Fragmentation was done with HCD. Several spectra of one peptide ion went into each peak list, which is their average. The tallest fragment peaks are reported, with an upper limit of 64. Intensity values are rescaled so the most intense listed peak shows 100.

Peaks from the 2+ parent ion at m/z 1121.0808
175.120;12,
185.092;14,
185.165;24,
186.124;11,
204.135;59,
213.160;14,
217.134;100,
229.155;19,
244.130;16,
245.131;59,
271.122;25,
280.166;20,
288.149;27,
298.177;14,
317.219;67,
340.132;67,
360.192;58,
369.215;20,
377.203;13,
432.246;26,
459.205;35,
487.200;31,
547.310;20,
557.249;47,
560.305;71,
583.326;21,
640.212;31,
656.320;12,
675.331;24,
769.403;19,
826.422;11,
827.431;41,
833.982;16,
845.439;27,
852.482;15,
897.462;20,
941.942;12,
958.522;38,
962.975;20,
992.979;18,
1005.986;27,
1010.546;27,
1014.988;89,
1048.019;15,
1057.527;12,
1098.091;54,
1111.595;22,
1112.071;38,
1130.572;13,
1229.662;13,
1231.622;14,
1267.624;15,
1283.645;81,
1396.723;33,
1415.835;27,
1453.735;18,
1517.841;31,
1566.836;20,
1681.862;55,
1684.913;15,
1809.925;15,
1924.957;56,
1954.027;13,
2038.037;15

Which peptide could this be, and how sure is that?
MRPGDVLGALTGDIGLDGADIGK
Confidence: 0.99

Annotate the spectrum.
ion	m/z
y2	204.135
y3	317.219
y4	432.246
y6	560.305
y7	675.331
y9	845.439
y10	958.522
y12	1130.572
y13	1231.622
y18	1684.913
y21	1954.027
b2	288.149
b5	557.249
b6	656.320
b7	769.403
b8	826.422
b9	897.462
b10	1010.546
b11	1111.595
b13	1283.645
b14	1396.723
b16	1566.836
b17	1681.862
b19	1809.925
b20	1924.957
b20 2+	962.975
b21	2038.037
y2-H2O	186.124
y9-H2O	827.431
b2-NH3	271.122
p-H2O 2+	1112.071
int VL-CO	185.165
int VL	213.160